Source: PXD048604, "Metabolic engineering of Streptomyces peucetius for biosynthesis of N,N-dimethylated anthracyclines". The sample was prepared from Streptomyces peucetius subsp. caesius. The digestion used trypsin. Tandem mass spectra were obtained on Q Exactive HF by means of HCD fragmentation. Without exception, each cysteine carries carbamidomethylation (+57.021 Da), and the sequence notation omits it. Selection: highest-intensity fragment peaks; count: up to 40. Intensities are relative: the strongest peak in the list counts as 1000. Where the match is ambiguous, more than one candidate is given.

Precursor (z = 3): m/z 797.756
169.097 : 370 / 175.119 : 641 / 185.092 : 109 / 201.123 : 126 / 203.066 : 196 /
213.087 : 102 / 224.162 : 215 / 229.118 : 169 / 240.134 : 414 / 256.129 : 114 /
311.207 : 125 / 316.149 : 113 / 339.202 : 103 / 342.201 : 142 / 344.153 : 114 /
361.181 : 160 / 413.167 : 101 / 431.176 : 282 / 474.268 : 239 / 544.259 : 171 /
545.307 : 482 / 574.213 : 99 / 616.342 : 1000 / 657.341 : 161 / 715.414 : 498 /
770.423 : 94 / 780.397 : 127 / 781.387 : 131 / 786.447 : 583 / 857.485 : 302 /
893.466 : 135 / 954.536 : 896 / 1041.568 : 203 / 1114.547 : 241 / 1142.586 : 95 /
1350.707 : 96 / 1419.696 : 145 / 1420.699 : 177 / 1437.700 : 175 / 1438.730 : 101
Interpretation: SDLDLLLLHDGSASPAAVAAIADR
Est. probability: 0.99
PTMs: none
Bond coverage: 16 of 23
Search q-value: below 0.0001
Protein: Bifunctional uridylyltransferase/uridylyl-removing enzyme (glnD, A0ABY6ID73)
Taxon: Streptomyces peucetius
Measured neutral mass: 2390.246 Da
Identified fragments: internal-PA 169.10, y1 175.12, internal-SP 185.09, internal-DL-28 201.12, b2 203.07, internal-DL 229.12, internal-PAA 240.13, internal-ASP 256.13, b3 316.15, internal-PAAV 339.20, internal-LDL 342.20, y3-17 344.15, y3 361.18, b4-18 413.17, b4 431.18, y4 474.27, b5 544.26, y5 545.31, y6 616.34, b6 657.34, y7 715.41, b7 770.42, y8 786.45, y9 857.49, y10 954.54, y11 1041.57, b13 1350.71, b14-18 1419.70, b14-18 isotope 1420.70, b14 1437.70